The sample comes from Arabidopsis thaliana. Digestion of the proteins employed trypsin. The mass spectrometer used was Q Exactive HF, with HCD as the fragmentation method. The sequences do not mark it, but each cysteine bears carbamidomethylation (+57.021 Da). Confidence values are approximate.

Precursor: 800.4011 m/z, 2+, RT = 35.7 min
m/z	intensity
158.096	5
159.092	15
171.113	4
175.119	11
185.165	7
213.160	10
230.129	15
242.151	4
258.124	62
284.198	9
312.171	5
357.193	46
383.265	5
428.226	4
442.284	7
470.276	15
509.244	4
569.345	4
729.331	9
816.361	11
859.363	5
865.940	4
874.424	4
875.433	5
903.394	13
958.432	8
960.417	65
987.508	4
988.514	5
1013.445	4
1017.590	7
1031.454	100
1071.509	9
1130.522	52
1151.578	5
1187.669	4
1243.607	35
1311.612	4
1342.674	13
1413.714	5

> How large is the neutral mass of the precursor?
Result 1598.788 Da; calc: (m/z − 1.00728) × 2.

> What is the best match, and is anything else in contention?
- WAVLVAGSSGYGNYR, probability 0.99

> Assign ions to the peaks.
imm. W (159.092), int AV (171.113), y1 (175.119), int VL-CO (185.165), int VL (213.160), a2 (230.129), b2 (258.124), int AVL (284.198), b3 (357.193), int AVLV (383.265), a4 (442.284), b4 (470.276), y4 (509.244), b5 (569.345), y6 (729.331), y7 (816.361), y8 (903.394), y9 (960.417), y10-H2O (1013.445), y10 (1031.454), y11 (1130.522), y12 (1243.607), y13 (1342.674), y14 (1413.714)

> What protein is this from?
Vacuolar-processing enzyme beta-isozyme (bVPE, Q39044), residues 52 to 66.

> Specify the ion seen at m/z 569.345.
The signal at m/z 569.345 corresponds to b5, namely the first 5 residues (WAVLV), charge 1+.